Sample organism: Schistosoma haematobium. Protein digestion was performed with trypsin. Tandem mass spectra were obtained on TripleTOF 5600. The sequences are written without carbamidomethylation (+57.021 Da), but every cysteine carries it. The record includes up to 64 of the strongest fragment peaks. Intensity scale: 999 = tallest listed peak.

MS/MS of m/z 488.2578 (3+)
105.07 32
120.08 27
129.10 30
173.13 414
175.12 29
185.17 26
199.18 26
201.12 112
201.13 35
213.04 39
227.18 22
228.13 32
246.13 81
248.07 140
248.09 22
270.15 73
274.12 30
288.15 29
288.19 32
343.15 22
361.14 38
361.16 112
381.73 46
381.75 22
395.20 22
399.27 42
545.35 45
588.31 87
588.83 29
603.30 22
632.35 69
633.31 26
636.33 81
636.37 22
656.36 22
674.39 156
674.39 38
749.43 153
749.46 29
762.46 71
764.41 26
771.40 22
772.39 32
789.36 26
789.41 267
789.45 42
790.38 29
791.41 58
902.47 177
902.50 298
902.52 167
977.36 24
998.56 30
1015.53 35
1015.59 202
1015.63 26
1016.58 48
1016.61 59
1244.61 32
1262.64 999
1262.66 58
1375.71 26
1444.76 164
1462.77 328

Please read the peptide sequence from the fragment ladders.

The precursor at m/z 488.2578, charge 3+, has a neutral mass of 1461.752 Da.

y ladder (C-terminus first), start = water + proton (19.018):
y1 175.12: +156.10 = R
y? 545.35: +370.23 = a stretch of undetermined residues
y? 674.39: +129.04 = E
y? 789.41: +115.02 = D
y? 902.50: +113.09 = L/I
y? 1015.59: +113.09 = L/I
y? 1262.64: +247.05 = a gap consistent with C(+57.02) + S
y? 1375.71: +113.07 = L/I
The last y ion falls 87.05 short of MH+, which corresponds to S

The b series goes from the N-terminus, and its starting value is a proton (1.007):
b2 201.12: +200.11 = a gap consistent with L/I + S, or T + V
b3 288.15: +87.03 = S

b 288.15 plus y 1015.59 differs from the neutral mass plus two protons by 160.03 = C(+57.02)

That gives SLSCLLDE[gap 370.23]R; these steps do not settle the rest. Read L as L or I.

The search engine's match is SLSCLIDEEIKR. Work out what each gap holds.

370.23 Da is EIK, whose residues add up to 370.222.
The whole peptide comes to 1461.750 Da, against 1461.752 measured.

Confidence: 99%
Peak identities:
  173.13 a2
  175.12 y1
  199.18 int(LI-CO)
  201.12 b2
  227.18 int(LI)
  270.15 b3-H2O
  288.15 b3
  343.15 int(LSC-H2O)
  361.16 int(LSC)
  399.27 y3-NH3
  545.35 y4
  588.31 y9(2+)
  656.36 y5-H2O
  674.39 y5
  771.40 y6-H2O
  772.39 y6-NH3
  789.41 y6
  902.50 y7
  998.56 y8-NH3
  1015.59 y8
  1244.61 y10-H2O
  1262.64 y10
  1375.71 y11
  1462.77 parent